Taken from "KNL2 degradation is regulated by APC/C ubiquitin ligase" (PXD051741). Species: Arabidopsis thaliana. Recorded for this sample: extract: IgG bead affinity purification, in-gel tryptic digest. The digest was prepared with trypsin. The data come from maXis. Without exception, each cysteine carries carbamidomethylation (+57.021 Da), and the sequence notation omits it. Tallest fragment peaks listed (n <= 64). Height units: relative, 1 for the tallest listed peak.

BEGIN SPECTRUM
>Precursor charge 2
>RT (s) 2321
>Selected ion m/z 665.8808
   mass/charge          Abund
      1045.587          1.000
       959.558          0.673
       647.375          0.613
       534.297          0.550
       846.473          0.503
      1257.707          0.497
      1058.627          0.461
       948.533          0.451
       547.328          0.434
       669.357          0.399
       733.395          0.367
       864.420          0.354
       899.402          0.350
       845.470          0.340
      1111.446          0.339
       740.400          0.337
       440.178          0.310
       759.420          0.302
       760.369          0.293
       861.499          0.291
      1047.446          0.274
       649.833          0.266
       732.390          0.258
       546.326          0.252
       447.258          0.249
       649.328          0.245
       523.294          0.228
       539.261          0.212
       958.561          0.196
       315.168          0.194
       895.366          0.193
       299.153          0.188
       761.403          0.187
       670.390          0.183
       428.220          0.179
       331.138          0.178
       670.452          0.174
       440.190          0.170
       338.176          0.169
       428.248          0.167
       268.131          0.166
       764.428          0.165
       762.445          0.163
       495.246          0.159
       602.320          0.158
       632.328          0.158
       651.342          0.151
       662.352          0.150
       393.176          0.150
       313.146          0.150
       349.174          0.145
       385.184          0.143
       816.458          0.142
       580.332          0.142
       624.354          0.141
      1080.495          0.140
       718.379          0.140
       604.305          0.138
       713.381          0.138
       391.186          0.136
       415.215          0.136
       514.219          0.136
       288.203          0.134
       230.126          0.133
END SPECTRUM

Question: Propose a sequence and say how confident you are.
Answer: TALPSTITVNVSK, 99%

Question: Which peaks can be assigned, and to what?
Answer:
| m/z | ion |
|---|---|
| 447.258 | y(4) |
| 523.294 | y(10)++ |
| 546.326 | y(5) |
| 647.375 | y(6) |
| 861.499 | y(8) |
| 948.533 | y(9) |
| 1045.587 | y(10) |

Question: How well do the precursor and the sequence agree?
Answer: Using the theoretical m/z of 665.8825, one obtains an error of -2.5 ppm.

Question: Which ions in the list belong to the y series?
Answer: y4, y5, y6, y8, y9 and y10.